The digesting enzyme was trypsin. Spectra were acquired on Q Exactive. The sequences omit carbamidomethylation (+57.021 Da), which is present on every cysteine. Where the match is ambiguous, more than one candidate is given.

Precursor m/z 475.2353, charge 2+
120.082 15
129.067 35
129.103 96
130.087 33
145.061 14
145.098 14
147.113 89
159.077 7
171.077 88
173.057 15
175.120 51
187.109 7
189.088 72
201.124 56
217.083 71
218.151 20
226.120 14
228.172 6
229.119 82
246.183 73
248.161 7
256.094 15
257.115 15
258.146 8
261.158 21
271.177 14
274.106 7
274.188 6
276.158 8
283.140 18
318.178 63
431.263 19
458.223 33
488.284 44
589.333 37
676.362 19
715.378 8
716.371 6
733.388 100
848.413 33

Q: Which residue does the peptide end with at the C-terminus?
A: Lysine, i.e. K.

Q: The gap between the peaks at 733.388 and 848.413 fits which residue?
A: Difference 115.025, in line with aspartate (D) (residue mass 115.027).

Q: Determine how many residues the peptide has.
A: 10 residues long.

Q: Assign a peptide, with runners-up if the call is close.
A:
* TDGSTGIGNK	99%

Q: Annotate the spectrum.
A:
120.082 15 n/a
129.067 35 n/a
129.103 96 y(1)-H2O
130.087 33 y(1)-NH3
145.061 14 GS internal
145.098 14 n/a
147.113 89 y(1)
159.077 7 TG internal
171.077 88 n/a
173.057 15 DG internal
175.120 51 n/a
187.109 7 n/a
189.088 72 a(2)
201.124 56 n/a
217.083 71 b(2)
218.151 20 n/a
226.120 14 n/a
228.172 6 n/a
229.119 82 n/a
246.183 73 n/a
248.161 7 n/a
256.094 15 b(3)-H2O
257.115 15 n/a
258.146 8 n/a
261.158 21 y(2)
271.177 14 n/a
274.106 7 b(3)
274.188 6 n/a
276.158 8 n/a
283.140 18 n/a
318.178 63 y(3)
431.263 19 y(4)
458.223 33 n/a
488.284 44 y(5)
589.333 37 y(6)
676.362 19 y(7)
715.378 8 y(8)-H2O
716.371 6 n/a
733.388 100 y(8)
848.413 33 y(9)

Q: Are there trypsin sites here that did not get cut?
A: It has none.

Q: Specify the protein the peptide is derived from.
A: Small ribosomal subunit protein RACK1y (RACK1B, Q9C4Z6), residues 282 to 291.

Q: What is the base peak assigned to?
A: The signal at m/z 733.388 corresponds to y(8), namely the last 8 residues (GSTGIGNK), charge 1+.

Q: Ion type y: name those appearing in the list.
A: y1, y2, y3, y4, y5, y6, y7, y8 and y9.